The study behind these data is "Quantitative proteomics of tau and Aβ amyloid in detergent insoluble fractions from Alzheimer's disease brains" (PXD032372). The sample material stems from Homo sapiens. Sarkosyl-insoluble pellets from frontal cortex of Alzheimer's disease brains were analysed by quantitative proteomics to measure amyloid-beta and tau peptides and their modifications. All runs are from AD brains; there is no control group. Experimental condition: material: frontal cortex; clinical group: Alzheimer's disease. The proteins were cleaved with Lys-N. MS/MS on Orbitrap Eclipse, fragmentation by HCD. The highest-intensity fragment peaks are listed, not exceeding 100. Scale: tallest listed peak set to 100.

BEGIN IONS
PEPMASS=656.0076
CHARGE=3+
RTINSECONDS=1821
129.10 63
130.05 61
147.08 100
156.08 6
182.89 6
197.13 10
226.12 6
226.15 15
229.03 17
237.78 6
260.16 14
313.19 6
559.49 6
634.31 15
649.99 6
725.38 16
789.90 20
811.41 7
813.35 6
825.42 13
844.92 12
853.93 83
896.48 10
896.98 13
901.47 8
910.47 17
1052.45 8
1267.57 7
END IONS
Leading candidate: KSPKPVKPVEDEDEAGLQ
Confidence: 0.90
Monoisotopic mass: 1965.0055 Da; Cleavages seen: 6 of 17; Organism: Homo sapiens; Residues the ladder does not order: K1-P3, K4-D13
Labelled peaks: y1-NH3 at 130.05, y1 at 147.08, PV internal at 197.13, PK internal at 226.15, y2 at 260.16, b3 at 313.19, b13++ at 725.38, b14++ at 789.90, b15++ at 825.42, b16-H2O++ at 844.92, b16++ at 853.93, b17-H2O++ at 901.47, b17++ at 910.47